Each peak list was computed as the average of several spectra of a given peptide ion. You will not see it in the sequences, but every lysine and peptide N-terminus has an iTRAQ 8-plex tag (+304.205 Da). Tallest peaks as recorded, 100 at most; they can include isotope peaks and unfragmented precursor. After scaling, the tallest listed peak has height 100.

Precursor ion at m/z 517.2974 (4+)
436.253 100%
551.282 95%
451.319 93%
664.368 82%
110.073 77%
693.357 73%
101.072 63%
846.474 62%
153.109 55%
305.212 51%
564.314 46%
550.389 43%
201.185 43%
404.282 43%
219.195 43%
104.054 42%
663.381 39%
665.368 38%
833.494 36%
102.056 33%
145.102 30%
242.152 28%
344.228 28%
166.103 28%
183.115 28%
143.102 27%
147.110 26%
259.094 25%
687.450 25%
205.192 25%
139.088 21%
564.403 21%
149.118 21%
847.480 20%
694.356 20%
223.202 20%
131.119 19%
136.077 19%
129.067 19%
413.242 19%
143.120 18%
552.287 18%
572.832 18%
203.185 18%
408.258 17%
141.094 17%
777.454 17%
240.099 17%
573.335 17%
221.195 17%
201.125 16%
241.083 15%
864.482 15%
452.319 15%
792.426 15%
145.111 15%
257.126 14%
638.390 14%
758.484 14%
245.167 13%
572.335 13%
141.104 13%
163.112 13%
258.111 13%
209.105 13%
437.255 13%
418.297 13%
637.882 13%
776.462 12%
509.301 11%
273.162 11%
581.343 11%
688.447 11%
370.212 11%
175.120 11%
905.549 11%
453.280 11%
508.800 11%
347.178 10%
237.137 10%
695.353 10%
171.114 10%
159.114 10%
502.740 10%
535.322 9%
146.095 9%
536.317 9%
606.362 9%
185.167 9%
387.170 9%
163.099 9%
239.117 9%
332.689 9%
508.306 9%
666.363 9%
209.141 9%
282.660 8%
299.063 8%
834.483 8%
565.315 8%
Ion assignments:
451.319: y1
550.389: y2
687.450: y3
344.228: y3++
758.484: y4
905.549: y5
453.280: y5++
581.343: y7++
637.882: y8++
436.253: b1
564.314: b2
693.357: b3
792.426: b4
508.800: y6-NH3++
572.832: y7-NH3++
408.258: a1
536.317: a2
347.178: QFA internal
370.212: LQQ internal
101.072: immonium Q
102.056: immonium E
104.054: immonium M
110.073: immonium H
305.212: intact tag
437.255: b1 13C
452.319: y1 13C
509.301: y6-NH3++ 13C
565.315: b2 13C
573.335: y7-NH3++ 13C
638.390: y8++ 13C
688.447: y3 13C
694.356: b3 13C
695.353: b3 13C2
Sequences that fit: {"MQEVLQQFAHVK": "99%"}
Mods: only the fixed ones | Calculated mass: 2065.1604 Da | Backbone bonds with an ion: 10 of 11 | Protein match: 2-oxoglutarate dehydrogenase E1 component (sucA, P0AFG3) | Species: Escherichia coli

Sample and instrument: Sampled organism(s): Escherichia coli. Fragmentation: HCD.